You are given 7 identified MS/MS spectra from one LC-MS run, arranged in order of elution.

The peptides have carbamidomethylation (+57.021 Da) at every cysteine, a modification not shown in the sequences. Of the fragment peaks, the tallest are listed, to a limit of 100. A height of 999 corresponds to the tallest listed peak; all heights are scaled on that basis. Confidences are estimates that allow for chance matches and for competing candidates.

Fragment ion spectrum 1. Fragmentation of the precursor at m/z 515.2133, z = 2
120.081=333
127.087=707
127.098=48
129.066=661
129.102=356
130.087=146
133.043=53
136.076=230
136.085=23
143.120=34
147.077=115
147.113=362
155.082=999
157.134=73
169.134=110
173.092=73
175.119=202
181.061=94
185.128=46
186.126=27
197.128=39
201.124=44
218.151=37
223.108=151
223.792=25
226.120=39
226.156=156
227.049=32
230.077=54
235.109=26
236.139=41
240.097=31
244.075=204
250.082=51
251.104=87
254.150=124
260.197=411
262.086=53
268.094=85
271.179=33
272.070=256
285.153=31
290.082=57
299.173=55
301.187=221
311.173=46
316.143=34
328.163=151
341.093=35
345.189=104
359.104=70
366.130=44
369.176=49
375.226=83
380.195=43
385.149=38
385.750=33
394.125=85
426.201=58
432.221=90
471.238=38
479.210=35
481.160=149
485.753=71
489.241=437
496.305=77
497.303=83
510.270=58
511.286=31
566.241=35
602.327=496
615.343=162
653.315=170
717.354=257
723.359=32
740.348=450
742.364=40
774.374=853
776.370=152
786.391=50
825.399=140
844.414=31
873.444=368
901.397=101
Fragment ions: 147.113 y1+ +K, 260.197 y2+ +I, 375.226 y3+ +D, 653.315 y5+ +YD, 740.348 y6+ +S, 290.082 b2+ +EC, 129.102 y1-H2O+, 130.087 y1-NH3+, 272.070 b2-H2O+, 359.104 b3-H2O+, 262.086 a2+, 133.043 C(cam) immonium, 136.076 Y immonium
What it could be:
1) ECSYDDIK [0.95]

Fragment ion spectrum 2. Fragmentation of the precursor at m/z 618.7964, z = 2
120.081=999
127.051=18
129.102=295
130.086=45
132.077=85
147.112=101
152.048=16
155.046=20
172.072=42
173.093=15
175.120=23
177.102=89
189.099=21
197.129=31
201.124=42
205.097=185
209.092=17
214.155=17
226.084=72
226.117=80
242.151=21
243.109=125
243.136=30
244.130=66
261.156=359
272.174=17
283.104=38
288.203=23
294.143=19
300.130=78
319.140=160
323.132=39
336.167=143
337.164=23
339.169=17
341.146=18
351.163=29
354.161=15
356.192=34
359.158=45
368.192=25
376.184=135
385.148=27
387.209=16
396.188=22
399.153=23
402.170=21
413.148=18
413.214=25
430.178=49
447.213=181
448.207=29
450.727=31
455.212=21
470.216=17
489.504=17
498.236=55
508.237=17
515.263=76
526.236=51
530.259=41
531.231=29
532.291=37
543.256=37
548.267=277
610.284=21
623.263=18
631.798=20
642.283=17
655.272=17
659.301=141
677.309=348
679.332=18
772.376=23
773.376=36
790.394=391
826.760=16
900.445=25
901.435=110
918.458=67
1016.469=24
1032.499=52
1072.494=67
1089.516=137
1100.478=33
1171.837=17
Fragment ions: 147.112 y1+ +K, 261.156 y2+ +N, 548.267 y5+ +SAE, 677.309 y6+ +E, 790.394 y7+ +L, 918.458 y8+ +Q, 1032.499 y9+ +N, 1089.516 y10+ +G, 205.097 b2+ +FG, 319.140 b3+ +N, 129.102 y1-H2O+, 130.086 y1-NH3+, 244.130 y2-NH3+, 530.259 y5-H2O+, 659.301 y6-H2O+, 772.376 y7-H2O+, 900.445 y8-H2O+, 901.435 y8-NH3+, 450.727 y8-H2O++, 508.237 y9-NH3++, 1072.494 y10-NH3+, 543.256 b5-NH3+, 177.102 a2+, 610.284 precursor-NH3++, 172.072 GN internal, 214.155 QL-CO internal, 242.151 QL internal, 243.109 NQ internal, 243.136 LE internal, 300.130 GNQ internal, 356.192 NQL internal, 413.214 GNQL internal, 120.081 F immonium
What it could be:
1) FGNQLESAENK [0.99]

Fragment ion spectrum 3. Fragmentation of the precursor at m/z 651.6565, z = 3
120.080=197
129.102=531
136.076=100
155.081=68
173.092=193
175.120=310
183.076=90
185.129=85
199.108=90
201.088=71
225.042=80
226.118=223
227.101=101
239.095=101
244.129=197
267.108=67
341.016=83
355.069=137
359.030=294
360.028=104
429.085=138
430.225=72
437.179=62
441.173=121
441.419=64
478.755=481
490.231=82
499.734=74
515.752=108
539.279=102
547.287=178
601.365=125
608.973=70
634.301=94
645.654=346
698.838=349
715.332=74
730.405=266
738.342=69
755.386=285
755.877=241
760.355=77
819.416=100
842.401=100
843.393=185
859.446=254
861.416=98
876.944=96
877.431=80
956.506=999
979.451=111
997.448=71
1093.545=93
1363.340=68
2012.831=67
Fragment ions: 175.120 y1+ +R, 601.365 y5+, 730.405 y6+ +E, 859.446 y7+ +E, 430.225 y7++, 956.506 y8+ +P, 478.755 y8++, 1093.545 y9+ +H, 547.287 y9++, 698.838 y12++ +SSE, 755.386 y13++ +I, 819.416 y14++ +K, 876.944 y15++ +D, 201.088 b2+ +EA, 997.448 b9+, 183.076 b2-H2O+, 539.279 b5-H2O+, 842.401 b8-H2O+, 979.451 b9-H2O+, 490.231 b9-H2O++, 173.092 a2+, 645.654 precursor-H2O+++, 199.108 PE-CO internal, 227.101 PE internal, 244.129 DK internal, 267.108 EH internal, 441.173 SSEH internal
What it could be:
1) EADKISSEHPEEAELIR [0.99]

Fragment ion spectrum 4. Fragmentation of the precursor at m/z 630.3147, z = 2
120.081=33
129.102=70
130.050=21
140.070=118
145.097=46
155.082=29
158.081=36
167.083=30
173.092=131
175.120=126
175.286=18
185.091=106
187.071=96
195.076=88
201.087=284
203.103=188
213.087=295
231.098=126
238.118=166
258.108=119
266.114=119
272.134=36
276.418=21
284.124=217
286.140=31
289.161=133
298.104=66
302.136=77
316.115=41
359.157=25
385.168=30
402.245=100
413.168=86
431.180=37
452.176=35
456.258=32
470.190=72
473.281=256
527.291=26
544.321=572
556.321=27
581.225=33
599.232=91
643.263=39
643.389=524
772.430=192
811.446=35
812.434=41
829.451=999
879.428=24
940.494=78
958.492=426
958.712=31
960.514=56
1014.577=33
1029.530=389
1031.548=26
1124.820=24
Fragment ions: 175.120 y1+ +R, 289.161 y2+ +N, 402.245 y3+ +L, 473.281 y4+ +A, 544.321 y5+ +A, 643.389 y6+ +V, 772.430 y7+ +E, 829.451 y8+ +G, 958.492 y9+ +E, 1029.530 y10+ +A, 231.098 b2+ +ET, 302.136 b3+ +A, 431.180 b4+ +E, 272.134 y2-NH3+, 456.258 y4-NH3+, 527.291 y5-NH3+, 811.446 y8-H2O+, 812.434 y8-NH3+, 940.494 y9-H2O+, 213.087 b2-H2O+, 284.124 b3-H2O+, 413.168 b4-H2O+, 470.190 b5-H2O+, 599.232 b6-H2O+, 203.103 a2+, 145.097 TA-CO internal, 155.082 TA-H2O internal, 173.092 TA internal, 187.071 EG internal, 201.087 AE internal, 258.108 AEG internal, 286.140 GEV internal, 298.104 EGE-H2O internal, 316.115 EGE internal, 359.157 TAEG internal
What it could be:
1) ETAEGEVAALNR [0.99]

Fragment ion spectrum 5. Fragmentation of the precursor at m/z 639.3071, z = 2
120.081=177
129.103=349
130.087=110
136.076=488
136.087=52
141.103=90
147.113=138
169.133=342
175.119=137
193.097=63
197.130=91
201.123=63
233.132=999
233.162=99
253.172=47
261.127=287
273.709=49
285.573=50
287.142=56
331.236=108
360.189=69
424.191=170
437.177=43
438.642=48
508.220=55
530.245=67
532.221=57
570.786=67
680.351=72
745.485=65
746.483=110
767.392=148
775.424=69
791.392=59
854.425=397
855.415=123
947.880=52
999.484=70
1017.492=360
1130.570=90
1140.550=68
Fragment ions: 147.113 y1+ +K, 331.236 y3+ +AL, 767.392 y7+, 854.425 y8+ +S, 1017.492 y9+ +Y, 1130.570 y10+ +L, 261.127 b2+ +M(ox)L, 424.191 b3+ +Y, 129.103 y1-H2O+, 130.087 y1-NH3+, 999.484 y9-H2O+, 197.130 b2-CH4SO+, 360.189 b3-CH4SO+, 233.132 a2+, 120.081 F immonium, 136.076 Y immonium
What it could be:
1) M(ox)LYSSSFDALK [0.99]

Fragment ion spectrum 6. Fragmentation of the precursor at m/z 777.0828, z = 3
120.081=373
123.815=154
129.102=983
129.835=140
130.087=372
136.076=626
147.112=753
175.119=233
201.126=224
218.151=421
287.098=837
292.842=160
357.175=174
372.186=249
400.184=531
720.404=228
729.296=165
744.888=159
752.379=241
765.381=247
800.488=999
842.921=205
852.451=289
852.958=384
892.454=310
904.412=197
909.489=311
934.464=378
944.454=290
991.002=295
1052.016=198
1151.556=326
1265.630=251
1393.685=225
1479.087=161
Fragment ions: 147.112 y1+ +K, 218.151 y2+ +A, 800.488 y8+, 852.451 y15++, 287.098 b3+ +DGN, 400.184 b4+ +I, 892.454 b8+, 1151.556 b10+ +MQ, 765.381 b13++ +IQH, 129.102 y1-H2O+, 130.087 y1-NH3+, 201.126 y2-NH3+, 934.464 b17-H2O++, 991.002 b18-H2O++, 372.186 a4+, 357.175 PTAS internal, 852.958 y15++ isotope
What it could be:
1) DGNILLHEMQIQHPTASLIAK [0.90]

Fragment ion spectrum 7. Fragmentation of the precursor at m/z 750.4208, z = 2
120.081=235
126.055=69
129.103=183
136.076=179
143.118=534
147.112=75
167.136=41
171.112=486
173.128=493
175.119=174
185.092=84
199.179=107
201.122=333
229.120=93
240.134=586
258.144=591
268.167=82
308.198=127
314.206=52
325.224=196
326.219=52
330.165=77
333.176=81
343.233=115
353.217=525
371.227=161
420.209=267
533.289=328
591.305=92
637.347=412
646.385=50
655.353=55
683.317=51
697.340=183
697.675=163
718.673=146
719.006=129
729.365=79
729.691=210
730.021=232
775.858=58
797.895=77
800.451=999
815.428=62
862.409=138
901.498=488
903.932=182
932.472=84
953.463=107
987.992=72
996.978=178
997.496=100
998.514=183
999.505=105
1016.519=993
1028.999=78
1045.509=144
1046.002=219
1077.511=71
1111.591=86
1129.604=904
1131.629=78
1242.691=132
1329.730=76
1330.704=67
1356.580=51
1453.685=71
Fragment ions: 147.112 y1+ +K, 333.176 y3+ +GE, 420.209 y4+ +S, 533.289 y5+ +L, 800.451 y8+ +PGI, 901.498 y9+ +T, 1016.519 y10+ +D, 1129.604 y11+ +I, 1242.691 y12+ +I, 1329.730 y13+ +S, 171.112 b2+ +GI, 258.144 b3+ +S, 371.227 b4+ +I, 129.103 y1-H2O+, 998.514 y10-H2O+, 999.505 y10-NH3+, 1111.591 y11-H2O+, 240.134 b3-H2O+, 353.217 b4-H2O+, 143.118 a2+, 343.233 a4+, 173.128 IS-CO internal, 201.122 IS internal, 229.120 ID internal, 268.167 PGI internal, 314.206 ISI internal, 330.165 IDT internal
What it could be:
1) GISIIDTPGILSGEK [0.99]

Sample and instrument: Proteolysis: trypsin. Acquisition instrument: Q Exactive HF.